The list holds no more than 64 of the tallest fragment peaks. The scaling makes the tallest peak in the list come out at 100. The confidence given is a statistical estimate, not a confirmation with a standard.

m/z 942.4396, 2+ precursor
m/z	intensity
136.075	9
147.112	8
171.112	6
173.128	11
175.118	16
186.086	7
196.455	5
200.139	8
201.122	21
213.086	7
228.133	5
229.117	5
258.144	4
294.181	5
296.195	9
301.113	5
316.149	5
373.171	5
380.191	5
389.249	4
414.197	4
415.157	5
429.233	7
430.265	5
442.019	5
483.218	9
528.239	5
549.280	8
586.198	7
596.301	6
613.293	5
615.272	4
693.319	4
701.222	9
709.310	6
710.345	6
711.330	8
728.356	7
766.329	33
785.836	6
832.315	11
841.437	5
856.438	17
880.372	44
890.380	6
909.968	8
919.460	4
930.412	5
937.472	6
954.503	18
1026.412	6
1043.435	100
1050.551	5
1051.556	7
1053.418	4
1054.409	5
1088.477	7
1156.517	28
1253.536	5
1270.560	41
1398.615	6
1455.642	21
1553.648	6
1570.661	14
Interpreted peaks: 136.075: Imm-Y, 173.128: a2, 175.118: y1, 186.086: int GQ, 200.139: int NI-CO, 201.122: b2, 228.133: int NI, 229.117: int LD, 296.195: b3-H2O, 301.113: int DGQ, 316.149: int SLD, 373.171: int SLDG, 389.249: y3, 414.197: int LDGQ, 415.157: int DGQN, 429.233: b4, 549.280: y4, 596.301: b6-H2O, 709.310: y5, 710.345: b7-H2O, 711.330: b7-NH3, 728.356: b7, 766.329: y6, 785.836: y13++, 841.437: b8, 880.372: y7, 1026.412: y8-NH3, 1043.435: y8, 1156.517: y9, 1253.536: y10-NH3, 1270.560: y10, 1398.615: y11, 1455.642: y12, 1553.648: y13-NH3, 1570.661: y13
Proposed sequence: LSLDGQNIYNGC(cam)C(cam)TLR
Posterior probability: 99%
Molecular formula: C77H126N24O27S2 | From protein: Polypyrimidine tract-binding protein 1 (PTBP1, A0A671UKX6) | Location: 264-279 | Residues whose order the peaks leave open: L1-S2, T14-L15
Likely also present: GDPPVFSTEPGPIC(cam)PSVK [z=2] - 147.112: y1, 430.265: y4, 613.293: b6, 930.412: b9, 954.503: y9

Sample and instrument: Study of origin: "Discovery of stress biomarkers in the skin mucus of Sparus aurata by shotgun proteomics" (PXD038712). The analysed material came from Sparus aurata. Sample conditions: material: skin mucus; treatment: hypoxia. Proteins were proteolysed with trypsin. Instrument for these spectra: Q Exactive.